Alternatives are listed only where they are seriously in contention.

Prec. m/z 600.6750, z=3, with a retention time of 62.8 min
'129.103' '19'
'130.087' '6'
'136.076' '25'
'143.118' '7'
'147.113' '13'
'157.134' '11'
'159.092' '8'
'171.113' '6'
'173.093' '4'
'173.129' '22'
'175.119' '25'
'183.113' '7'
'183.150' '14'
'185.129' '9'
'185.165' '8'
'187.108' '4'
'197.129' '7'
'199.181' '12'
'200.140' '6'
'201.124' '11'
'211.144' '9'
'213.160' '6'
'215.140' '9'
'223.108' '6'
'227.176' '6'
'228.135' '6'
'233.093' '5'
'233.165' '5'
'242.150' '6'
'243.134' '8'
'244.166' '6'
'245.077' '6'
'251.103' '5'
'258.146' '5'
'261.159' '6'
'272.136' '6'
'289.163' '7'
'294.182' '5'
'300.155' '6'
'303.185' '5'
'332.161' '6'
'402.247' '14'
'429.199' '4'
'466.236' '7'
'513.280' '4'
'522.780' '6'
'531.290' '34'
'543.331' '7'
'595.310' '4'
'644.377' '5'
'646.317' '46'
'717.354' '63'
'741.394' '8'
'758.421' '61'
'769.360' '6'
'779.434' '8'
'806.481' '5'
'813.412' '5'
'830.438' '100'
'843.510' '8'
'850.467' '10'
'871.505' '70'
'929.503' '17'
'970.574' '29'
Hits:
#1 KGPIFTNIVLADEINR - confident
Modifications: none
Molecular formula: C81H134N22O24
Monoisotopic mass: 1798.9941 Da
Mass error: +5.0 ppm
Cleavages seen: 11 of 15
Measured neutral mass: 1799.003 Da
Stretches of unproven order: K1-F5
Peak annotations: {"157.134": "int LA-28", "175.119": "y1", "183.150": "int PI-28", "185.129": "int LA", "185.165": "int IV-28", "200.140": "int NI-28", "211.144": "int PI", "213.160": "int IV", "215.140": "int EI-28", "228.135": "int NI", "233.165": "int IF-28", "243.134": "int EI", "245.077": "int DE", "261.159": "int IF", "272.136": "y2-17", "289.163": "y2", "300.155": "int LAD", "402.247": "y3", "429.199": "int LADE", "513.280": "y4-18", "531.290": "y4", "543.331": "b5", "644.377": "b6", "646.317": "y5", "717.354": "y6", "741.394": "b7-17", "758.421": "b7", "813.412": "y7-17", "830.438": "y7", "843.510": "a8", "871.505": "b8", "929.503": "y8", "970.574": "b9"}

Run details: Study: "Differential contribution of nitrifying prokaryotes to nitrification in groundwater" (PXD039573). Conditions of this sample: material: groundwater filter biomass (0.2 µm); setting: karstic carbonate rock aquifer groundwater; extract: phenol-chloroform protein extract, in-gel tryptic digest. Peptides were generated by digestion with trypsin. Fragmentation by HCD; spectra measured on Q Exactive HF.